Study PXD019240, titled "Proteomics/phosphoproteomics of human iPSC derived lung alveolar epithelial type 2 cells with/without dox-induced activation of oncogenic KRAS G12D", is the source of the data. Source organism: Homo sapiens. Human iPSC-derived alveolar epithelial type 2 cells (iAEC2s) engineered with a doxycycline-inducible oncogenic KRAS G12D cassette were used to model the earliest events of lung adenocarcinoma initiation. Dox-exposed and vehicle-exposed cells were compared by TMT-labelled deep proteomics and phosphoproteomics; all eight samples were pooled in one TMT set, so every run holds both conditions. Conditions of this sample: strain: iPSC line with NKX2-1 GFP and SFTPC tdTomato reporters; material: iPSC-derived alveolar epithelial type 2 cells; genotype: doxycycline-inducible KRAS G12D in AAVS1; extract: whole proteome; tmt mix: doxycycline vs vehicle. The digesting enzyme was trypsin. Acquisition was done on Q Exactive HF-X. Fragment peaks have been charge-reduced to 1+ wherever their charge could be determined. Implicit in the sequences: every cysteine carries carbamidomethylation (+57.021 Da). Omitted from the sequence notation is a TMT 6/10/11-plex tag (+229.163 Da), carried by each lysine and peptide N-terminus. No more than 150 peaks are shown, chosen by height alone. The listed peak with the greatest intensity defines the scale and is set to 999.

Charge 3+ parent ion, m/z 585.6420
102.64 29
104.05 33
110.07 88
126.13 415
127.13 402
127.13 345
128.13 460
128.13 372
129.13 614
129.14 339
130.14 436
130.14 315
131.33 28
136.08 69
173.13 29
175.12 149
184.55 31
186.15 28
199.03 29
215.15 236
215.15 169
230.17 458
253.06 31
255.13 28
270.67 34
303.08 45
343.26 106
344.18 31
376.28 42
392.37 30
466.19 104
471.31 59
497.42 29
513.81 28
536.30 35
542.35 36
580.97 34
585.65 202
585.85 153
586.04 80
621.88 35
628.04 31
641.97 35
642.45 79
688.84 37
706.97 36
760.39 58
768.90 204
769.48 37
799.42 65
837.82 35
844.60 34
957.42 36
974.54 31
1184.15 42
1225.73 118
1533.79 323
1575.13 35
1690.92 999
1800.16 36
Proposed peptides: {"LQAQM(ox)KDCMR": 0.90}
Molecular formula: C66[13C]8H129N19[15N]2O21S3
Theoretical neutral mass: 1753.9043 Da
Explained intensity: 56%
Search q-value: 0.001
Source protein: Myosin-9 (MYH9, P35579)
Order taken from the database: Q4-D7, C8-M9
Fragment matches: tag reporter = 129.13, tag reporter = 128.13, cleaved tag = 230.17, tag reporter = 130.14, tag reporter = 126.13, tag reporter = 127.13, tag reporter = 128.13, tag reporter = 127.13, tag reporter = 129.14, tag reporter = 130.14, y_1 = 175.12, b_7-CH4SO = 1225.73, b_1 = 343.26, y_3 = 466.19, b_2 = 471.31, b_3 = 542.35, M immonium = 104.05